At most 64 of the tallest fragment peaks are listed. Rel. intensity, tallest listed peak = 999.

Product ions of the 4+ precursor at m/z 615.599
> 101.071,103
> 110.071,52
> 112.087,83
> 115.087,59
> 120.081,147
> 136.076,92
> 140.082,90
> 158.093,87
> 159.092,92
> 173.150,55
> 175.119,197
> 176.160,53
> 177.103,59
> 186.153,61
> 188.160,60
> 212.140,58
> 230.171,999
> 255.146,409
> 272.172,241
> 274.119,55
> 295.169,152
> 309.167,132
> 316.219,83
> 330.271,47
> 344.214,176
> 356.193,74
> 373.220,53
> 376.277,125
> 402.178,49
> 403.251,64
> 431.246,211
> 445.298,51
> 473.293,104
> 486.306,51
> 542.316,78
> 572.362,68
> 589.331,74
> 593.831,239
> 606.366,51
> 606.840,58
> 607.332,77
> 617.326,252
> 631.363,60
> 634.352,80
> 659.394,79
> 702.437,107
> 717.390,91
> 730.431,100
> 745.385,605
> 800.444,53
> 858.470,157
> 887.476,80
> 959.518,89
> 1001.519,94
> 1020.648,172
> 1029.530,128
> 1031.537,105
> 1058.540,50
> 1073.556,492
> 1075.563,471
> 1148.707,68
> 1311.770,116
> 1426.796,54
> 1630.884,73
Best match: VDK[TMT6plex]SAVGFDYQGK[TMT6plex]TEK[TMT6plex] - confident, 98%
Molecular formula: C102[13C]12H182N23[15N]3O33
Monoisotopic mass: 2458.3676 Da
Cleavages seen: 10 of 15
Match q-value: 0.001
Protein: Src substrate cortactin (CTTN, Q14247)
Location: 169-184
Organism: Homo sapiens
Precursor neutral mass: 2458.367 Da
Stretches of unproven order: V1-K3, G7-F8, G12-K13, T14-E15
Peak identities: 376.277 = y1 | 606.366 = y3 | 1020.648 = y5 | 1148.707 = y6 | 1311.770 = y7 | 1426.796 = y8 | 1630.884 = y10 | 572.362 = b3 | 659.394 = b4 | 730.431 = b5 | 702.437 = a5 | 101.071 = immonium Q | 120.081 = immonium F | 136.076 = immonium Y | 230.171 = tag ion

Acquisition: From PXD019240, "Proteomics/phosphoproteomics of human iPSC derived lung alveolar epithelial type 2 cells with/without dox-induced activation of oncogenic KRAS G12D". The sample was taken from Homo sapiens. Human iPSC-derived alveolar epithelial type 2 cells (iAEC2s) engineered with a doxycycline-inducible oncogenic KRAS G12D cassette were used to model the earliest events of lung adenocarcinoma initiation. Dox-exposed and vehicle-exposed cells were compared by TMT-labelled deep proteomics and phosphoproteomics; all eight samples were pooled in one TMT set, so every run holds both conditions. Sample conditions: strain: iPSC line with NKX2-1 GFP and SFTPC tdTomato reporters; material: iPSC-derived alveolar epithelial type 2 cells; genotype: doxycycline-inducible KRAS G12D in AAVS1; extract: whole proteome; tmt mix: doxycycline vs vehicle. The peptides come from proteins digested with trypsin. MS used: Q Exactive HF-X. Fragment m/z values are singly charged equivalents where a charge could be assigned, and as recorded otherwise.